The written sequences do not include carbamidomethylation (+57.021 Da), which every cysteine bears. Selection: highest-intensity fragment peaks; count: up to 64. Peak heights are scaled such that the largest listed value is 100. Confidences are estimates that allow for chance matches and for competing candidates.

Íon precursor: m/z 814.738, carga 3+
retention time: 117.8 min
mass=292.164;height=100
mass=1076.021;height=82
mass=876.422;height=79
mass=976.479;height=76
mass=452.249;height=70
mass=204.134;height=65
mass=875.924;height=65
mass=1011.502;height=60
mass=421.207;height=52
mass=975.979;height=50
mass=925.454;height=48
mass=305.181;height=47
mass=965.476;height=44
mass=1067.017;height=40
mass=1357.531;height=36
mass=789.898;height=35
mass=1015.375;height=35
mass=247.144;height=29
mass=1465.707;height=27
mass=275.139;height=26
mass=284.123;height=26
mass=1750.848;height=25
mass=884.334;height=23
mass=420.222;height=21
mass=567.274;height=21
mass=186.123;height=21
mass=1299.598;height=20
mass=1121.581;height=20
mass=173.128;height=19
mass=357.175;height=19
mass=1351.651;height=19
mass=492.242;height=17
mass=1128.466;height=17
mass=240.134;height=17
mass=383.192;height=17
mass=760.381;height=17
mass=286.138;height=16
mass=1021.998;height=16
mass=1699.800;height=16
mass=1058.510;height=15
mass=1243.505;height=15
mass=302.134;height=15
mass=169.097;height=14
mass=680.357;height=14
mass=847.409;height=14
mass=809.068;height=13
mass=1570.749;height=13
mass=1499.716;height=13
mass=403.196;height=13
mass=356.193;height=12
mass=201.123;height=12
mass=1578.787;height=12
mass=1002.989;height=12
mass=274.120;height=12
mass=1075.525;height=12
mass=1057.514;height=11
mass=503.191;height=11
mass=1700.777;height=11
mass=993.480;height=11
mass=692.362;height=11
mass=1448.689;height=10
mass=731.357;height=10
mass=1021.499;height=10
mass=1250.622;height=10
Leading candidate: YKQ[+0.9840]ATVGDINTERPGMLDFTGK
P(correct): 99%
Modifications: deamidation on Q3
Formula: C106H168N28O36S
Calculated mass: 2441.1897 Da
Explained intensity: 75%
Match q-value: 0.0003
From protein: Acyl-CoA-binding protein (DBI, A0A1D5QGH2)
Species: Macaca mulatta
Labelled peaks: y2 at 204.134; y3 at 305.181; y4 at 452.249; y5 at 567.274; y6 at 680.357; y9 at 965.476; y10 at 1121.581; y11 at 1250.622; y12 at 1351.651; y13 at 1465.707; y14 at 1578.787; y14++ at 789.898; y15++ at 847.409; y16 at 1750.848; y16++ at 875.924; y17++ at 925.454; y18++ at 975.979; y19++ at 1011.502; y20++ at 1076.021; y21+++ at 760.381; b2 at 292.164; b3 at 421.207; b4 at 492.242; b6 at 692.362; y2-H2O at 186.123; y13-NH3 at 1448.689; y19-NH3++ at 1002.989; y20-H2O++ at 1067.017; b2-NH3 at 275.139; b3-H2O at 403.196; prec-NH3+++ at 809.068; int. TV-CO at 173.128; int. TV at 201.123; int. Q[+0.9840]AT-H2O at 284.123; int. GDI at 286.138; int. Q[+0.9840]AT at 302.134; y16++ 13C at 876.422; y18++ 13C at 976.479

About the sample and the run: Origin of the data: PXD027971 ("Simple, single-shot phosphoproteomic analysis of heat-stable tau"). Species listed for the study: Macaca mulatta and Rattus norvegicus. Recorded for this sample: material: dorsolateral prefrontal cortex; time: 15.5 years of age; age group: young; extract: heat-stable fraction, total lysate (unenriched). The proteins were cleaved with trypsin. The instrument used was Q Exactive.